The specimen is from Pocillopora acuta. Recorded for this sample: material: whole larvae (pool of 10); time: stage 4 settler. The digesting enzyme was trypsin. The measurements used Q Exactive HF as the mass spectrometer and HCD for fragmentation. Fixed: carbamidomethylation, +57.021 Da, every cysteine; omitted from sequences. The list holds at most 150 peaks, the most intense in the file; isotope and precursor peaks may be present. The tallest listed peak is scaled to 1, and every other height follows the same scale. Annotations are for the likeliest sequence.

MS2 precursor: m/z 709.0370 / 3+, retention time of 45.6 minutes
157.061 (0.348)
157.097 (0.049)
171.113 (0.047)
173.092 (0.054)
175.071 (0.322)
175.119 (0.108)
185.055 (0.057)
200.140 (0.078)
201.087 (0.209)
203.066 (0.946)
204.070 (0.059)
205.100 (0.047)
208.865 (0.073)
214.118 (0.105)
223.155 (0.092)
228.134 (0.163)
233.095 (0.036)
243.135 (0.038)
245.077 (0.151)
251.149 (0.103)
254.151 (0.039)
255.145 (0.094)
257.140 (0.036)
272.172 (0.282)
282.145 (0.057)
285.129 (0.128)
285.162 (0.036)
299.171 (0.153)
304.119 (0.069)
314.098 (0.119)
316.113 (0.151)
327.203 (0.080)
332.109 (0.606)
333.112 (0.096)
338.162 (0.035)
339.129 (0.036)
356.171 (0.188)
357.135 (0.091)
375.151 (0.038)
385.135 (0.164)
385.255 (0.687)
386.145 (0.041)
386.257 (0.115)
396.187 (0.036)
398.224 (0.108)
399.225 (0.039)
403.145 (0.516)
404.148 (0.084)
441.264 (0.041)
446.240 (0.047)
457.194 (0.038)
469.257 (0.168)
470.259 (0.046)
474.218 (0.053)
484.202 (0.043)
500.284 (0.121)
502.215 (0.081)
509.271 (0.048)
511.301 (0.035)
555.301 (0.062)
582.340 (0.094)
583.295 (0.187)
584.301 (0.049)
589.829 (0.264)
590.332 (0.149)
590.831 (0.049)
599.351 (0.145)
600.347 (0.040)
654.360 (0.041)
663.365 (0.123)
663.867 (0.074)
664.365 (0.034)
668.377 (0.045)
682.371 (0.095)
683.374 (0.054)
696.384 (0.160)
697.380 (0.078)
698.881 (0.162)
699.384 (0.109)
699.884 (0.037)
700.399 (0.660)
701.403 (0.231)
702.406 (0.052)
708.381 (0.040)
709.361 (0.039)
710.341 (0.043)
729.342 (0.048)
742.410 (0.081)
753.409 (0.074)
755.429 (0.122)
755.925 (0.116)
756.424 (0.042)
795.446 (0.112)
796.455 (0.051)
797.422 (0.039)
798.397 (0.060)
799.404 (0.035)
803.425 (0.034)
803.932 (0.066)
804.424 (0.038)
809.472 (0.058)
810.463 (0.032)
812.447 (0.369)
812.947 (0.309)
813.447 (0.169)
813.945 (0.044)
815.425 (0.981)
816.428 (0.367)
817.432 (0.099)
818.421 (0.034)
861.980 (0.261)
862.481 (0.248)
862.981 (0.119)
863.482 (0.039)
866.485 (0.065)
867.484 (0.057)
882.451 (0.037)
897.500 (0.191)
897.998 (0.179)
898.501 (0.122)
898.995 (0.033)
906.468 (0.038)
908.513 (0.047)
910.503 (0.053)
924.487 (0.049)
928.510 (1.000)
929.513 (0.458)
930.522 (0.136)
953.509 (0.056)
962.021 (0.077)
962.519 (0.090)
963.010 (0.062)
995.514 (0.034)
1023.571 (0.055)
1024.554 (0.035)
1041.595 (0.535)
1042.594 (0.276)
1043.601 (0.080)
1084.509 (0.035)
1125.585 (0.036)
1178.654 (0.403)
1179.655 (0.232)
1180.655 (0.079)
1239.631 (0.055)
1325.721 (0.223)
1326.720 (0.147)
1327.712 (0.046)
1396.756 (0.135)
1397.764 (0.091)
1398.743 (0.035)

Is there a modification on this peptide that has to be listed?
Yes, it has deamidation on N13.

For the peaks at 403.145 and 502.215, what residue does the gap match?
It works out to 99.070, which fits valine (V) (residue mass 99.068).

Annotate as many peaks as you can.
int. AV at 171.113 | int. EA-CO at 173.092 | a2 at 175.071 | y1 at 175.119 | b2-H2O at 185.055 | int. NL-CO at 200.140 | int. EA at 201.087 | b2 at 203.066 | b2+i at 204.070 | int. VN at 214.118 | int. HI-CO at 223.155 | int. NL at 228.134 | int. DE at 245.077 | int. HI at 251.149 | y2-NH3 at 255.145 | y2 at 272.172 | int. NLA at 299.171 | b3-H2O at 314.098 | int. DEA at 316.113 | int. VNL at 327.203 | b3 at 332.109 | b3+i at 333.112 | int. AFH at 356.171 | a4 at 375.151 | b4-H2O at 385.135 | y3 at 385.255 | y3+i at 386.257 | b4 at 403.145 | b4+i at 404.148 | int. NLAF at 446.240 | int. LAFH at 469.257 | int. LAFH+i at 470.259 | a5 at 474.218 | b5-H2O at 484.202 | y4 at 500.284 | b5 at 502.215 | int. FHIL at 511.301 | y10^2 at 589.829 | y10^2+i at 590.332 | y10^2+2i at 590.831 | y5 at 599.351 | y11-H2O^2 at 654.360 | y11^2 at 663.365 | y11^2+i at 663.867 | y11^2+2i at 664.365 | y12^2 at 698.881 | y12^2+i at 699.384 | y12^2+2i at 699.884 | y6 at 700.399 | y6+i at 701.403 | y6+2i at 702.406 | b7 at 729.342 | y13^2 at 755.429 | y13^2+i at 755.925 | y13^2+2i at 756.424 | y7-H2O at 797.422 | y7-NH3 at 798.397 | y7-NH3+i at 799.404 | y14-NH3^2 at 803.932 | y14^2 at 812.447 | y14^2+i at 812.947 | y14^2+2i at 813.447 | y14^2+3i at 813.945 | y7 at 815.425 | y7+i at 816.428 | y7+2i at 817.432 | y15^2 at 861.980 | y15^2+i at 862.481 | y15^2+2i at 862.981 | y15^2+3i at 863.482 | y16^2 at 897.500 | y16^2+i at 897.998 | y16^2+2i at 898.501 | y8-H2O at 910.503 | y8 at 928.510 | y8+i at 929.513 | y8+2i at 930.522 | y17-NH3^2 at 953.509 | y17^2 at 962.021 | y17^2+i at 962.519 | y9 at 1041.595 | y9+i at 1042.594 | y9+2i at 1043.601 | b10 at 1084.509 | y10 at 1178.654 | y10+i at 1179.655 | y10+2i at 1180.655 | y11 at 1325.721 | y11+i at 1326.720 | y12 at 1396.756 | y12+i at 1397.764

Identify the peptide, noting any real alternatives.
SDEAVNLAFHILN(+0.98)TVDIPR
Assignment confidence: confident